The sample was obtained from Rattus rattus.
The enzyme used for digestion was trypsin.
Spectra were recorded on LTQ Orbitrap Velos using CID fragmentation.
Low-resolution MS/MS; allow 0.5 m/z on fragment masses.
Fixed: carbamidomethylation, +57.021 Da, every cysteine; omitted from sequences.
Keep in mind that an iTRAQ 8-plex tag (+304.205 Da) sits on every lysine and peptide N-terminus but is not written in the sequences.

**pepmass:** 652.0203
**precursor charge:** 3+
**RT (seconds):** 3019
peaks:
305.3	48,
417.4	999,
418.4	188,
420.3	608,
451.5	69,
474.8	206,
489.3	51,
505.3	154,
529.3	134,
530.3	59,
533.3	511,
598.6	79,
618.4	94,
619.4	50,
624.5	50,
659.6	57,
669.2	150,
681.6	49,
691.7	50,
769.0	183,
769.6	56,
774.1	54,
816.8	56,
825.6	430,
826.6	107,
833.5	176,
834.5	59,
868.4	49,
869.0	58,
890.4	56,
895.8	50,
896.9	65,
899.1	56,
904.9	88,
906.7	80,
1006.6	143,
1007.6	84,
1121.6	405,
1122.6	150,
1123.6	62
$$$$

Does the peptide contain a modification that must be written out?
No, none.

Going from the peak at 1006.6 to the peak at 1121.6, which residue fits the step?
Between the peaks lies a gap of 115.0, matching aspartate (D), for which the residue mass is 115.0.

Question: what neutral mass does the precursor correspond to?
1953.039 Da, the result of (m/z minus 1.00728) times 3.

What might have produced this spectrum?
IAELCDDPKER (0.99)

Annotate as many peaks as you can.
833.5 y4
417.4 y4 2+
474.8 y5 2+
669.2 y8 2+
769.0 y10 2+
489.3 b2
618.4 b3
1006.6 b6
1121.6 b7
619.4 b3 iso1
834.5 y4 iso1
1007.6 b6 iso1
1122.6 b7 iso1

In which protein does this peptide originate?
Vinculin (Vcl, P85972, Rattus norvegicus), residues 418 to 428.

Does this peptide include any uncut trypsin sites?
Total missed: 1 (after K9).